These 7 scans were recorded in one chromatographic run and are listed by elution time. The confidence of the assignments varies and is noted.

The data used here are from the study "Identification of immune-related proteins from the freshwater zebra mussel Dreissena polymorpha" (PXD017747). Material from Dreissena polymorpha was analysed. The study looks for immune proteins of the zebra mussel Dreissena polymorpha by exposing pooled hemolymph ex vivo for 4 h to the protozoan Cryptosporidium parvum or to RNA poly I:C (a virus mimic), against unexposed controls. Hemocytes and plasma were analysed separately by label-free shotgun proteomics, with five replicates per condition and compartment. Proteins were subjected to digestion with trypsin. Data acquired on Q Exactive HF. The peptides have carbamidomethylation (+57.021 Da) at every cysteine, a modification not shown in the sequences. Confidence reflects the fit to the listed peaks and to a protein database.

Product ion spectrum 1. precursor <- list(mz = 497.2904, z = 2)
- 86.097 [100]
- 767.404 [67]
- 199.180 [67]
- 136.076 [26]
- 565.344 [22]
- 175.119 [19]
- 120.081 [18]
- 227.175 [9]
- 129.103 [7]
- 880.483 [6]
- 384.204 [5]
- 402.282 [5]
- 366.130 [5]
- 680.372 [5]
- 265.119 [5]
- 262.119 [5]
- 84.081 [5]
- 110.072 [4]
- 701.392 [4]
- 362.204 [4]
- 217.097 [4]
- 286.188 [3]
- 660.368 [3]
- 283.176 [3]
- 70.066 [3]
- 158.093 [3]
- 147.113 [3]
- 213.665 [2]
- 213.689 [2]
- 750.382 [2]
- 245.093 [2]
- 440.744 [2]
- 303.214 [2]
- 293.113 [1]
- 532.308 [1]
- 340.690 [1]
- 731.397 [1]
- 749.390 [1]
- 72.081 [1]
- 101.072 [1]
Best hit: LISDYVKR - 99%
Calculated mass: 992.5655 Da
Intensity explained: 84%
Bond coverage: 7 of 7
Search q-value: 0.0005
What each peak is:
imm V: 72.081
imm K-NH3: 84.081
imm L/I: 86.097
imm Y: 136.076
y1-NH3: 158.093
y1: 175.119
a2: 199.180
b2: 227.175
y4²⁺: 283.176
y2-NH3: 286.188
y2: 303.214
y5²⁺: 340.690
internal SDY: 366.130
y6²⁺: 384.204
y3: 402.282
y7²⁺: 440.744
y4: 565.344
y5: 680.372
y6-H2O: 749.390
y6-NH3: 750.382
y6: 767.404
y7: 880.483

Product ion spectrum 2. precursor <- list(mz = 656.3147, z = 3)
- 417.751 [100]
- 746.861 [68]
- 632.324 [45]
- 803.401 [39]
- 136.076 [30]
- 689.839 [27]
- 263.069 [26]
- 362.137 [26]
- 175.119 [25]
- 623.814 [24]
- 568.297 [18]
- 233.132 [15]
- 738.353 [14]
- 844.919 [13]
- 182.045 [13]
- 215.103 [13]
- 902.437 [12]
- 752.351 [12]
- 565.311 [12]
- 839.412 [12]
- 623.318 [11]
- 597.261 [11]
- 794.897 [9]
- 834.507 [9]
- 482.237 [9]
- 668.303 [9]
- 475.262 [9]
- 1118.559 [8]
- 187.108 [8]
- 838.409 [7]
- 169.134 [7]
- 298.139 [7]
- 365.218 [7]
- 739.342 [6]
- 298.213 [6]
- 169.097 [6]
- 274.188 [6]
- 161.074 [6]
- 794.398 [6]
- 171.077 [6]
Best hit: VDM(+15.99)INDQGEDIRGAYVR - 99%
Calculated mass: 1965.9214 Da
Intensity explained: 76%
Bond coverage: 11 of 16
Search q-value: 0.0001
What each peak is:
imm Y: 136.076
y1: 175.119
a2: 187.108
b2: 215.103
internal DM(+15.99): 263.069
y2: 274.188
b3-CH4SO: 298.139
b3: 362.137
y7²⁺: 417.751
y8²⁺: 475.262
y5: 565.311
y10²⁺: 568.297
y11-H2O²⁺: 623.318
y11-NH3²⁺: 623.814
y11²⁺: 632.324
y12²⁺: 689.839
y13-NH3²⁺: 738.353
y13²⁺: 746.861
y14-H2O²⁺: 794.398
y14-H2O²⁺ isotope: 794.897
y14²⁺: 803.401
y10-NH3: 1118.559

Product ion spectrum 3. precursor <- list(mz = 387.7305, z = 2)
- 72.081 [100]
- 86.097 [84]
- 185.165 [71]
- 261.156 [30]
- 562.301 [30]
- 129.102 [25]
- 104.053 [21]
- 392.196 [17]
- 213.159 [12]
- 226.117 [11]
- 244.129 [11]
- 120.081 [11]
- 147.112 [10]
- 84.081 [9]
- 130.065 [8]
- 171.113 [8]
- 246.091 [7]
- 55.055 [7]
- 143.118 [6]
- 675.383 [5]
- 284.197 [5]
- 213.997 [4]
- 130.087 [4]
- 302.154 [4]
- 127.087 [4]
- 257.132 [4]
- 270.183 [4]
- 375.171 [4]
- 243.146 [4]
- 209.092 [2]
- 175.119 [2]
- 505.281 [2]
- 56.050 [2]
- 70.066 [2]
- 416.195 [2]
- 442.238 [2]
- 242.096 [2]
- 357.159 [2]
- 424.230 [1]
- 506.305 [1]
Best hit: VLGLMNK - 95%
Calculated mass: 773.4469 Da
Intensity explained: 88%
Bond coverage: 6 of 6
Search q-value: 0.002
What each peak is:
imm V: 72.081
imm K-NH3: 84.081
imm L/I: 86.097
imm M: 104.053
y1-H2O: 129.102
y1-NH3: 130.087
internal LG-CO: 143.118
y1: 147.112
internal LG: 171.113
a2: 185.165
b2: 213.159
y2-H2O: 243.146
y2-NH3: 244.129
internal MN: 246.091
y2: 261.156
b3: 270.183
internal LGL: 284.197
internal GLM: 302.154
y3-NH3: 375.171
y3: 392.196
internal GLMN: 416.195
y4: 505.281
y5: 562.301
y6: 675.383

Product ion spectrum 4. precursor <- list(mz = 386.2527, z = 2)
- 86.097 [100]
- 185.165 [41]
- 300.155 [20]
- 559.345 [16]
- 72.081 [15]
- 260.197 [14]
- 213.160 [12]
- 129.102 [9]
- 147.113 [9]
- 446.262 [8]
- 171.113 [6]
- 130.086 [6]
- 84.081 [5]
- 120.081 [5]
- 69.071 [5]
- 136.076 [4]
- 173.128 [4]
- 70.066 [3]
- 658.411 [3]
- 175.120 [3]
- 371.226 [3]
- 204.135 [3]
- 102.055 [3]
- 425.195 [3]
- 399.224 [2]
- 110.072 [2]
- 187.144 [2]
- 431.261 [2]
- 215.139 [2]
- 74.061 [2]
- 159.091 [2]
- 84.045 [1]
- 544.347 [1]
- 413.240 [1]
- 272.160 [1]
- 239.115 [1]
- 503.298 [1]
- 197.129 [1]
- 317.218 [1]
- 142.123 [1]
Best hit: LVIEIGK - 80% / IVADLIK - 10%
What each peak is (top candidate):
imm V: 72.081
imm E-H2O: 84.045
imm K-NH3: 84.081
imm L/I: 86.097
imm E: 102.055
y1-H2O: 129.102
y1-NH3: 130.086
y1: 147.113
internal IG: 171.113
a2: 185.165
y2: 204.135
b2: 213.160
internal EIG: 300.155
y3: 317.218
internal IEIG: 413.240
y4: 446.262
y5: 559.345
y6: 658.411

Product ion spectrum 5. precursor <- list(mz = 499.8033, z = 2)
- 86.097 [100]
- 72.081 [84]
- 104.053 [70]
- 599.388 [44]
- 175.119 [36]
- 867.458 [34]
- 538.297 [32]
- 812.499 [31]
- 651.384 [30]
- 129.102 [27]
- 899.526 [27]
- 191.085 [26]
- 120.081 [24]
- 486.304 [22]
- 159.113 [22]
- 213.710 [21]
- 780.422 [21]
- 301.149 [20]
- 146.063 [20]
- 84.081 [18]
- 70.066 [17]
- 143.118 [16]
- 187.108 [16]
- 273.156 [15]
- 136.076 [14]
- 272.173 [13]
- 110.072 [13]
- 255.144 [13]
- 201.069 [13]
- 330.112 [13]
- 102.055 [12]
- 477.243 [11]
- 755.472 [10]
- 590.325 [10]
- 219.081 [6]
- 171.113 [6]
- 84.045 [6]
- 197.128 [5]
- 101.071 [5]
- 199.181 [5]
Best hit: VSGGVLTIPR - 99%
Calculated mass: 997.5920 Da
Intensity explained: 51%
Bond coverage: 8 of 9
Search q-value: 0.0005
What each peak is:
imm P: 70.066
imm V: 72.081
imm L/I: 86.097
a2: 159.113
y1: 175.119
b2: 187.108
y2-NH3: 255.144
y2: 272.173
a4: 273.156
b4: 301.149
y4: 486.304
y5: 599.388
y7: 755.472
y8: 812.499
y9: 899.526

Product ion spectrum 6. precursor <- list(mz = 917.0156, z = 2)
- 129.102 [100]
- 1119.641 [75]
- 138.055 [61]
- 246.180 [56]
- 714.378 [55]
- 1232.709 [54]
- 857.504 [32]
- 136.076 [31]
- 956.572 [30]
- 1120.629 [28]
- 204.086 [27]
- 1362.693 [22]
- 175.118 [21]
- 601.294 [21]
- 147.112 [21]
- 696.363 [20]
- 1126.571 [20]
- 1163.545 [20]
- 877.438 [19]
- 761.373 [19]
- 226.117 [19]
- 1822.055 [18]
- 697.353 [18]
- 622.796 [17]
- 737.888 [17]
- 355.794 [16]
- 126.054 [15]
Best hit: DKDNKLYVEGAQIIVK - 90%
Calculated mass: 1832.0044 Da
Intensity explained: 67%
Bond coverage: 7 of 15
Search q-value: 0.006
What each peak is:
y1-H2O: 129.102
imm Y: 136.076
y1: 147.112
b2-H2O: 226.117
y2: 246.180
b5: 601.294
b6-H2O: 696.363
b6-NH3: 697.353
b6: 714.378
b13²⁺: 737.888
y8: 857.504
b7: 877.438
y9: 956.572
y10: 1119.641
y11: 1232.709

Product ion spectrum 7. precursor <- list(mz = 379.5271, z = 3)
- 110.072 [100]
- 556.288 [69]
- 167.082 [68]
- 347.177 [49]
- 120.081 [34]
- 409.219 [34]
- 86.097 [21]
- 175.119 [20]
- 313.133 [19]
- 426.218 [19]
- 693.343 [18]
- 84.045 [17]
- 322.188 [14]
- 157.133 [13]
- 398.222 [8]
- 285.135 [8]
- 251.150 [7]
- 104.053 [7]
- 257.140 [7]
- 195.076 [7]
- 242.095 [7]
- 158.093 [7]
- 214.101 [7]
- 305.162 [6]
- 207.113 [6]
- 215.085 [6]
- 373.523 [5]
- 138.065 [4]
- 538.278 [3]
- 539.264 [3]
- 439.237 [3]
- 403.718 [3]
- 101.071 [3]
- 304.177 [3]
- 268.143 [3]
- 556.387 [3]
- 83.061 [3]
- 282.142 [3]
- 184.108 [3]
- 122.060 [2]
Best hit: QMALHFSFR - 99%
Calculated mass: 1135.5597 Da
Intensity explained: 79%
Bond coverage: 7 of 8
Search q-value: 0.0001
What each peak is:
imm Q-NH3: 84.045
imm L/I: 86.097
a1: 101.071
imm M: 104.053
imm H: 110.072
imm F: 120.081
y1-NH3: 158.093
y1: 175.119
b2-H2O: 242.095
internal LH: 251.150
internal HF-CO: 257.140
b5-H2O²⁺: 282.142
internal HF: 285.135
y2-H2O: 304.177
y2-NH3: 305.162
b3-H2O: 313.133
y2: 322.188
y5²⁺: 347.177
parent-H2O³⁺: 373.523
y6²⁺: 403.718
y3: 409.219
b4-H2O: 426.218
y7²⁺: 439.237
y4-H2O: 538.278
y4-NH3: 539.264
y4: 556.288
y5: 693.343